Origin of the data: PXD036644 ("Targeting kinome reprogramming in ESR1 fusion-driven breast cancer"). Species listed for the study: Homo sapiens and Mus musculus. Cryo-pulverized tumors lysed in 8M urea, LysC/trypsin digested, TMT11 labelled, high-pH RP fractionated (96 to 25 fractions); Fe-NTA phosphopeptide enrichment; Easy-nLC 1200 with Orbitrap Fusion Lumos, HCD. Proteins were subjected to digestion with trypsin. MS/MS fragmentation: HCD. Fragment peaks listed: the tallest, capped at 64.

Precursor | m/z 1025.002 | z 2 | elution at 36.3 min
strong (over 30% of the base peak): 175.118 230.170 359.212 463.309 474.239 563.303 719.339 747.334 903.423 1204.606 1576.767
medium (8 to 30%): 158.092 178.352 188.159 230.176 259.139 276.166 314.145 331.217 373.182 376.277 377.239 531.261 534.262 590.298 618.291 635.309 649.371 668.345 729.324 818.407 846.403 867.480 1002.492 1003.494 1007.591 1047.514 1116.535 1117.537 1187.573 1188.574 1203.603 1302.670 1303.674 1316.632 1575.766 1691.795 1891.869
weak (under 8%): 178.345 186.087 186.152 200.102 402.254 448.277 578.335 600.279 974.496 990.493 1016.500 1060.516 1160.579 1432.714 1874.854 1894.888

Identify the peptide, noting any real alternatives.
#1 [TMT6plex]-EDGSEVGVGGAQVTGSNTR (99%)

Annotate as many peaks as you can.
158.092: y1-NH3; 175.118: y1; 186.087: int GGA; 200.102: int AQ; 230.170: intact tag; 259.139: y2-NH3; 276.166: y2; 314.145: int GGAQ; 331.217: a1; 359.212: b1; 373.182: y3-NH3; 474.239: b2; 531.261: b3; 534.262: y5; 590.298: a4; 600.279: b4-H2O; 618.291: b4; 635.309: y6; 719.339: a5; 729.324: b5-H2O; 747.334: b5; 818.407: a6; 846.403: b6; 903.423: b7; 974.496: a8; 990.493: y10; 1002.492: b8; 1003.494: b8 isotope; 1016.500: parent-NH3++; 1047.514: y11; 1116.535: b10; 1117.537: b10 isotope; 1187.573: b11; 1188.574: b11 isotope; 1203.603: y13; 1302.670: y14; 1575.766: y17

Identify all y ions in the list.
y1, y2, y5, y6, y10, y11, y13, y14 and y17.

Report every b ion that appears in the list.
b1, b2, b3, b4, b5, b6, b7, b8, b10 and b11.

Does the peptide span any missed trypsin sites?
None were missed.

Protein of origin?
Cullin-3 (CUL3, Q13618, Homo sapiens), residues 570 to 588; number of other genes with the same peptide: 2.